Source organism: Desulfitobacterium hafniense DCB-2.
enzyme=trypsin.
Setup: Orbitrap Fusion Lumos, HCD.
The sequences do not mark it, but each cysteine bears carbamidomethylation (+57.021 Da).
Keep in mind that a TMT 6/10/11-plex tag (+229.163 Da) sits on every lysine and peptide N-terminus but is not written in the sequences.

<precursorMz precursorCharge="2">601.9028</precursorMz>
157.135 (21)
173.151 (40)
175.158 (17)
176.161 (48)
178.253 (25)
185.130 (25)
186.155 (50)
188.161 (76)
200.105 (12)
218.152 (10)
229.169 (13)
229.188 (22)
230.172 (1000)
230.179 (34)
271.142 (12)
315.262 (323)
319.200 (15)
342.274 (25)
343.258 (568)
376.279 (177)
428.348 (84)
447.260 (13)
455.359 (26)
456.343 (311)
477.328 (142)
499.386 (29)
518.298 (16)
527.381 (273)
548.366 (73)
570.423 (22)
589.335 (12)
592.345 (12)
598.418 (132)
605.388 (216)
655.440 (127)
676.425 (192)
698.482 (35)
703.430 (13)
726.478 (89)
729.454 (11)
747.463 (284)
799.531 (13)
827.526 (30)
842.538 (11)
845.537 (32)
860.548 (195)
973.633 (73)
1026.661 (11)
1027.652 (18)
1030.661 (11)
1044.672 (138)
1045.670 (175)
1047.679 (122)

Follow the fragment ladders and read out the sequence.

The precursor at m/z 601.9028 with charge 2+ has a neutral mass of 1201.791 Da.

y series, read from the C-terminus, starting from water plus a proton (19.018):
y1 376.279: +357.261 = K(+229.16)
y2 477.328: +101.049 = T
y3 548.366: +71.038 = A
y4 605.388: +57.022 = G
y5 676.425: +71.037 = A
y6 747.463: +71.038 = A
y7 860.548: +113.085 = L/I
Step from the final y ion to the whole peptide (MH+): 342.25 = L/I with the terminal +229.16

In the b series, reading runs from the N-terminus and begins at a proton (1.007):
b1 343.258: +342.251 = L/I with the terminal +229.16
b2 456.343: +113.085 = L/I
b3 527.381: +71.038 = A
b4 598.418: +71.037 = A
b5 655.440: +57.022 = G
b6 726.478: +71.038 = A
b7 827.526: +101.048 = T
The gap from the last b ion to the whole peptide (MH+, less water) is 357.26, which corresponds to K(+229.16)

Result: LIAAGATK, 1201.780 Da (calculated). Caveat: nothing in these steps tells L from I.

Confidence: near certain
Ions assigned: 230.17: tag ion, 343.26: b1, 315.26: a1, 456.34: b2, 747.46: y6, 527.38: b3, 605.39: y4, 860.55: y7, 676.43: y5, 376.28: y1, 477.33: y2, 598.42: b4, 655.44: b5, 726.48: b6, 428.35: a2, 548.37: y3, 698.48: a6, 827.53: b7, 499.39: a3, 185.13: int(IA), 570.42: a4, 157.14: int(IA-CO), 799.53: a7, 200.11: int(AAG), 271.14: int(AAGA), 729.45: y6-H2O, 842.54: y7-H2O